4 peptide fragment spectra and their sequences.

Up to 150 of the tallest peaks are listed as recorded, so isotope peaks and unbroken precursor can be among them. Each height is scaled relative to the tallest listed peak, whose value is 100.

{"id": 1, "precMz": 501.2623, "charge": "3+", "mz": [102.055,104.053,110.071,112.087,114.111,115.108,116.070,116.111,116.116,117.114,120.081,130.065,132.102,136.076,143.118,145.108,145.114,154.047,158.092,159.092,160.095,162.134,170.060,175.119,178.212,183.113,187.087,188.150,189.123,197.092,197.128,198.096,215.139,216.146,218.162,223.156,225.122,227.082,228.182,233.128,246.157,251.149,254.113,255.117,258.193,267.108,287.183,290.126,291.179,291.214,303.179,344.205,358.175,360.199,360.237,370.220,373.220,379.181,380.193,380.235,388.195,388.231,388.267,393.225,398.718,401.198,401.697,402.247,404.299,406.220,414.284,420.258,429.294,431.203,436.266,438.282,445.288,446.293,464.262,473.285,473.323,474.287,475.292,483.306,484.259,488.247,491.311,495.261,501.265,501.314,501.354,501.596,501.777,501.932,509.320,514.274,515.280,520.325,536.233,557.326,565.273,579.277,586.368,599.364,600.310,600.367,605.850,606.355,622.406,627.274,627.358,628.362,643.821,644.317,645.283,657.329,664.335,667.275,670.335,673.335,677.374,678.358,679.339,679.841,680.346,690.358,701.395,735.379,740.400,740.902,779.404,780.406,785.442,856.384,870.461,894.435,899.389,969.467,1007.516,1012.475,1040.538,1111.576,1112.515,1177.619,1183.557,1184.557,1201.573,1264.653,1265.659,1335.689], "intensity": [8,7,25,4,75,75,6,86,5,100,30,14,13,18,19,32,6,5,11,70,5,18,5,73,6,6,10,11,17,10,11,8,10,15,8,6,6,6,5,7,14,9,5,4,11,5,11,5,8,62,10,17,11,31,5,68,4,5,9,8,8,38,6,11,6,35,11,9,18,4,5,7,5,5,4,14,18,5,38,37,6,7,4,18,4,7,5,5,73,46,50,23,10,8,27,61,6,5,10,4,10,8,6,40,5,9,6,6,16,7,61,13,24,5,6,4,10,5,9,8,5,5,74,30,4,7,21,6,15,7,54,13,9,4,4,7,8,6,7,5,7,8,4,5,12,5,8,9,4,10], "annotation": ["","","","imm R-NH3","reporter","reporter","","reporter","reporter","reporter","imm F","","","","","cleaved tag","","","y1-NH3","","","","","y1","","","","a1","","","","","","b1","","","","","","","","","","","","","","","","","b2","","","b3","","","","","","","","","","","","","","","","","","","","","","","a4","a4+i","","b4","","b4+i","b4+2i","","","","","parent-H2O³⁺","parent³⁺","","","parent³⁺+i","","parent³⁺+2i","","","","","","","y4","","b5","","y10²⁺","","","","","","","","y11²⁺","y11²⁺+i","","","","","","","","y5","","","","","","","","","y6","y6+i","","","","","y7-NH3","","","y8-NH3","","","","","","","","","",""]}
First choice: [iTRAQ4plex]-ASGIIDTLFQDR + a sodium ion in place of a proton (+21.982 Da) (site open)
Certainty: probable, 90%
Protein's organism: Mus musculus; Precursor neutral mass: 1500.765 Da

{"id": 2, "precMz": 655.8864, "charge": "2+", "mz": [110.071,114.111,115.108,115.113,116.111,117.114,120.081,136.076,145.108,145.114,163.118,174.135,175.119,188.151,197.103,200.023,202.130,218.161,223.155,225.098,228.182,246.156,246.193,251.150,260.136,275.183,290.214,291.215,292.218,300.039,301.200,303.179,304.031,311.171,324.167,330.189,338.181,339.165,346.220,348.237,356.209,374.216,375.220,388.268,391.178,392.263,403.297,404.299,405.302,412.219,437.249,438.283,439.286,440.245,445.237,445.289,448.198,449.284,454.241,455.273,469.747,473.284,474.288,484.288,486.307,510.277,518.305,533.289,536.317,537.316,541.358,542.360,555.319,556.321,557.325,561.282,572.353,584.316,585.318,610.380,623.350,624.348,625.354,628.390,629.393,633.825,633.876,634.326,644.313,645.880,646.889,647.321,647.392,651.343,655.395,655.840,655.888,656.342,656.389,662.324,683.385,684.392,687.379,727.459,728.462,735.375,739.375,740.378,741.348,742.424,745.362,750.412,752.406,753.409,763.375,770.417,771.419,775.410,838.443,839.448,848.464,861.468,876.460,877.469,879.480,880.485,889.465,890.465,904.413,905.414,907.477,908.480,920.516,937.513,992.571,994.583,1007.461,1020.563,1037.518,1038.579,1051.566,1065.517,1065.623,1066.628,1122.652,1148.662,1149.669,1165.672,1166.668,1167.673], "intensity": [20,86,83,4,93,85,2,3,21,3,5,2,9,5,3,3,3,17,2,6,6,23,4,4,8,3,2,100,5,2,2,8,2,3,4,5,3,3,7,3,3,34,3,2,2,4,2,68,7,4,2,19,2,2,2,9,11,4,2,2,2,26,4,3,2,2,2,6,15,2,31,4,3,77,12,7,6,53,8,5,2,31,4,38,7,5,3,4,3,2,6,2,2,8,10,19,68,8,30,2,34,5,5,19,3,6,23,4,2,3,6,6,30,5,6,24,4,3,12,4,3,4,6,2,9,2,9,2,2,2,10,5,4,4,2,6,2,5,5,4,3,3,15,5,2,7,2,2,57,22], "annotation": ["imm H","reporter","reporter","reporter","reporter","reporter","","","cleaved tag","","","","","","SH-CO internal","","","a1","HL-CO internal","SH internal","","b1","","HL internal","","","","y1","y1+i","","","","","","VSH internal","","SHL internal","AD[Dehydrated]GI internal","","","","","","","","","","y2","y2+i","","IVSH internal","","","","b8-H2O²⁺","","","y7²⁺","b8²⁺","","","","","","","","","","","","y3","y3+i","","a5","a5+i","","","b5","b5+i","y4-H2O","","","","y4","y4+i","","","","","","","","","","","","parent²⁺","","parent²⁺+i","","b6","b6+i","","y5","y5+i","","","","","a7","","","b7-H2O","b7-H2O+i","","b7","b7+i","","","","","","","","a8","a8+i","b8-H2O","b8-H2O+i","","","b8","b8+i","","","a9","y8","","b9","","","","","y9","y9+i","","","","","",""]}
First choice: [iTRAQ4plex]-TAD[Dehydrated]GIVSHLK[iTRAQ4plex]
Certainty: probable, 90%
Matched intensity: 67%; Protein's organism: Mus musculus; Precursor neutral mass: 1309.758 Da

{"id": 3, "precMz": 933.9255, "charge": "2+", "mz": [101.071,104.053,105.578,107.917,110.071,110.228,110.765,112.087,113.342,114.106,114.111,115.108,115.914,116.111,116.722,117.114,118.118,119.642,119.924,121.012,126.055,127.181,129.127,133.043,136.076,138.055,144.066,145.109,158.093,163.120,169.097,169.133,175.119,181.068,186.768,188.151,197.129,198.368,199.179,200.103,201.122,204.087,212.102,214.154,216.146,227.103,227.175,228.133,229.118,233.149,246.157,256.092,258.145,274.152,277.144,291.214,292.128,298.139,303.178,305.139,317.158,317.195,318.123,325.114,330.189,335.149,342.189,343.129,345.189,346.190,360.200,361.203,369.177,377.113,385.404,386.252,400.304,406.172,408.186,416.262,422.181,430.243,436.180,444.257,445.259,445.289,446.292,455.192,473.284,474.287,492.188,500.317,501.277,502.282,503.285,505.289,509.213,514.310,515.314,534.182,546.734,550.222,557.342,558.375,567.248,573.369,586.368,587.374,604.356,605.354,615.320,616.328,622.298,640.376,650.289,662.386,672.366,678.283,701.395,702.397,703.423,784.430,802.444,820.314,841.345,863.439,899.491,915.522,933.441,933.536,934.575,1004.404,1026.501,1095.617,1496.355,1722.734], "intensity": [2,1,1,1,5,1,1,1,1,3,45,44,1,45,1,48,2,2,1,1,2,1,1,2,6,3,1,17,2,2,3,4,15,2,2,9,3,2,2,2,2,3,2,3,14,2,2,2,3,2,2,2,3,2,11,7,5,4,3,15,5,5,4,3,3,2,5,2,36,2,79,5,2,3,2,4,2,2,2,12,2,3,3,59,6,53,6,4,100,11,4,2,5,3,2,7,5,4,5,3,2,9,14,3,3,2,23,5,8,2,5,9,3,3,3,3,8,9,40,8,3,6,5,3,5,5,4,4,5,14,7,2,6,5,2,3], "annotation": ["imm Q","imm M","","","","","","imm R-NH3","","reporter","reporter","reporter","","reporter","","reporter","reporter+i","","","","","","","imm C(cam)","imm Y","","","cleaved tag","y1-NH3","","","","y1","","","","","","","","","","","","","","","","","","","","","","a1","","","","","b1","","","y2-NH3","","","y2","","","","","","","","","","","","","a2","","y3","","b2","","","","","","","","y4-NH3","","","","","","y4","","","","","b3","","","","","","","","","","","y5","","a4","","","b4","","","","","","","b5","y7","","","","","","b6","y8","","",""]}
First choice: [iTRAQ4plex]-C[Carbamidomethyl]MNQYYQILSSC[Carbamidomethyl]R
Certainty: probable, 90%
Matched intensity: 30%; Protein's organism: Mus musculus; Precursor neutral mass: 1865.836 Da; Peptide ends: one end was not made by the enzyme

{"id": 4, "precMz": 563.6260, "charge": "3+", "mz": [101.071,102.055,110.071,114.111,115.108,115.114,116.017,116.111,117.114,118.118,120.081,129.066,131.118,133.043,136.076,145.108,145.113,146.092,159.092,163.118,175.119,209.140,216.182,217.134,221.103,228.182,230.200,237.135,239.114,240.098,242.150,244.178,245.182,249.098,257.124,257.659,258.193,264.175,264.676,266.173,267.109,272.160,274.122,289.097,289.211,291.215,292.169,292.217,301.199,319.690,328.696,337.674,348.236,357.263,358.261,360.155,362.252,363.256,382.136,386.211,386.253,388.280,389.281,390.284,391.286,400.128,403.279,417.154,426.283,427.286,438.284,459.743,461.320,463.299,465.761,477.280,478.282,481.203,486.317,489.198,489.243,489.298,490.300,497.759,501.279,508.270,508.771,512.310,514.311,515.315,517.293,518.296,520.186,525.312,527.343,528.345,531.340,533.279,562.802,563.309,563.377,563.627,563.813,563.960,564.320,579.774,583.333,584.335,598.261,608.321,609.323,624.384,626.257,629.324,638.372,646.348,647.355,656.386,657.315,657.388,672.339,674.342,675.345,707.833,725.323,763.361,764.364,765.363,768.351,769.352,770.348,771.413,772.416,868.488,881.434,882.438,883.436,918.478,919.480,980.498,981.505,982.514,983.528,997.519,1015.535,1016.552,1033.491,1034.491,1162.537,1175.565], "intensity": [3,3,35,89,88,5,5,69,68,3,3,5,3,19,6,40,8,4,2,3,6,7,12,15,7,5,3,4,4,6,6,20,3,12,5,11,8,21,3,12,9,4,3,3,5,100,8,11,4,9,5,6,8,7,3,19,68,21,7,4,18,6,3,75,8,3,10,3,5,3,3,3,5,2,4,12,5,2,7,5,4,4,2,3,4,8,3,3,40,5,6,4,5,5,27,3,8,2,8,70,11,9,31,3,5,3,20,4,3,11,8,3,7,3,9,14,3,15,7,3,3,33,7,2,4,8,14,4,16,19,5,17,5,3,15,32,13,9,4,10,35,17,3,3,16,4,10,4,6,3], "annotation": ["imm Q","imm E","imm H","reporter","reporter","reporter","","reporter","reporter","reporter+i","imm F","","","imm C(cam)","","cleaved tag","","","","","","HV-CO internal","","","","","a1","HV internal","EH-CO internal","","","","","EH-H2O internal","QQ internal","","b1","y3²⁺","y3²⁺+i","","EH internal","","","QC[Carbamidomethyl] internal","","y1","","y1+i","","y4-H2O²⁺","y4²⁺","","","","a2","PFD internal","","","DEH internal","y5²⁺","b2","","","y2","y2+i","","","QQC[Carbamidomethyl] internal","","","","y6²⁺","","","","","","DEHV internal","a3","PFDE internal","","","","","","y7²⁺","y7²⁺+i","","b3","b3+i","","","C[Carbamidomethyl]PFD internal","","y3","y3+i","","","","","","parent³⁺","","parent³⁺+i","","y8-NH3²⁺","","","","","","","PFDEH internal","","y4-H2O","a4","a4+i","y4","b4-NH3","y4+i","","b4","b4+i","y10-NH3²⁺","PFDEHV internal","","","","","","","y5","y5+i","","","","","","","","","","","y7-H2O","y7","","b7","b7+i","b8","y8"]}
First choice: [iTRAQ4plex]-LQQC[Carbamidomethyl]PFDEHVK[iTRAQ4plex]
Certainty: confident, 99%
Matched intensity: 58%; Protein's organism: Bos taurus; Precursor neutral mass: 1687.856 Da; Peptide ends: one end was not made by the enzyme

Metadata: Organism(s): Mus musculus. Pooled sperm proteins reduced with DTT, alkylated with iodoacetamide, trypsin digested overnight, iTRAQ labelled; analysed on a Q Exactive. Sample details: material: sperm; itraq mix: Cmtm4 knockout and wild type. Enzymatic digestion was performed using trypsin. Acquisition instrument: Q Exactive.